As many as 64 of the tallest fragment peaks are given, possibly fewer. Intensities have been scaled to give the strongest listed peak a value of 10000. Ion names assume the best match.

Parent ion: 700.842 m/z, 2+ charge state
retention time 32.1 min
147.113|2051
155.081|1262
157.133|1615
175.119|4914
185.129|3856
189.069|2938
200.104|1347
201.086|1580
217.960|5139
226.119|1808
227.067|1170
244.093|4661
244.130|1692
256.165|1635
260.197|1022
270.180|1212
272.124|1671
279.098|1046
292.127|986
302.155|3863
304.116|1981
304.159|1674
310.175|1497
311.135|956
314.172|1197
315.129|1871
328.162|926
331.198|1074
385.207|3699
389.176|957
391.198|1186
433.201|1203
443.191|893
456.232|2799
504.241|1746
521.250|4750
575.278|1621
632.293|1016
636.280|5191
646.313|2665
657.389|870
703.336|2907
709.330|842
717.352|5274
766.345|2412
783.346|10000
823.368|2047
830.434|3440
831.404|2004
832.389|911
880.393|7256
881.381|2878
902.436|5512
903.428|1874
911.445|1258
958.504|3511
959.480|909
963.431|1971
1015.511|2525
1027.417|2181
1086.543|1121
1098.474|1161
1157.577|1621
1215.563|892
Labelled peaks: {"y1+ +R": 175.119, "y2+ +E": 304.159, "y3+ +E": 433.201, "y4+ +A": 504.241, "y5+ +A": 575.278, "y6+ +A": 646.313, "y7+ +A": 717.352, "y8+ +L": 830.434, "y9+ +Q": 958.504, "y10+ +Q": 1086.543, "y11+ +A": 1157.577, "b2+ +DQ": 244.093, "b3+ +A": 315.129, "b4+ +Q": 443.191, "b2-NH3+": 227.067, "internal AAE": 272.124, "internal QAQ": 328.162}
Matches:
1. DQAQQLAAAAEER, 0.99
Modifications: none; Chemical formula: C56H93N19O23; Theoretical neutral mass: 1399.6692 Da; Intensity explained: 27%; Bond coverage: 11 of 12; From protein: Nuclear mitotic apparatus protein 1 (NUMA1, A0ABI0P0E9); Species: Bos taurus; Measured neutral mass: 1399.669 Da
Another precursor seems to contribute: IAAEIAQAEEQAR, 2+, precursor 700.36. Ions: b2+ 185.129, b3+ 256.165, b4+ 385.207, y6+ 703.336, y8+ 902.436, y9+ 1015.511

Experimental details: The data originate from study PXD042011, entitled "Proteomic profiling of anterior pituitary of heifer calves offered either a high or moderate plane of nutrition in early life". Sample organism: Bos taurus. Proteins were proteolysed with trypsin. Fragmentation: HCD; instrument: Q Exactive HF.